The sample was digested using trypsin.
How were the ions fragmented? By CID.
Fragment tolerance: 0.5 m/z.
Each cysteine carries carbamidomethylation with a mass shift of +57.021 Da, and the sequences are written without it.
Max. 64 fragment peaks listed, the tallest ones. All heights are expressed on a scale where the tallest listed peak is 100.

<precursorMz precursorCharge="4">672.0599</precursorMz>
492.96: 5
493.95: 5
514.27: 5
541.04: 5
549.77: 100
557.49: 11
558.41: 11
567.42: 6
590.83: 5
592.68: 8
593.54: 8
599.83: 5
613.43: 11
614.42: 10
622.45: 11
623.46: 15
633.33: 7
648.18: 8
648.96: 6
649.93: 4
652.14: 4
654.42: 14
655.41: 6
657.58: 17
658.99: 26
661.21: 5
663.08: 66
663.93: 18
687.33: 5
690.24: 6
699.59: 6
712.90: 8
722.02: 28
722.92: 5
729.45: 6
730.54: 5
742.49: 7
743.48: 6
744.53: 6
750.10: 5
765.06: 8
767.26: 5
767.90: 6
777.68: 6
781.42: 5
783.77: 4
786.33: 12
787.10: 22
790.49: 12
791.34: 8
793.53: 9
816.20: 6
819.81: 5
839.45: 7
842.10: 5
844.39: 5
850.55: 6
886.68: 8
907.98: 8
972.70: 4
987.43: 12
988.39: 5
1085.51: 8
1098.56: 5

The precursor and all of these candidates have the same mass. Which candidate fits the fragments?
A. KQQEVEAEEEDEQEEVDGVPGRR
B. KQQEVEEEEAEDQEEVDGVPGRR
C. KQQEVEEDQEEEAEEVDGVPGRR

Final answer: C, KQQEVEEDQEEEAEEVDGVPGRR.

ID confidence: high, 99%
Peaks accounted for: 514.27: b4, 557.49: y10^2+, 613.43: b5, 622.45: b10^2+, 623.46: y6-18, 657.58: y12^2+, 722.02: y13^2+, 786.33: y14^2+, 787.10: b13^2+, 850.55: y15^2+, 907.98: y16^2+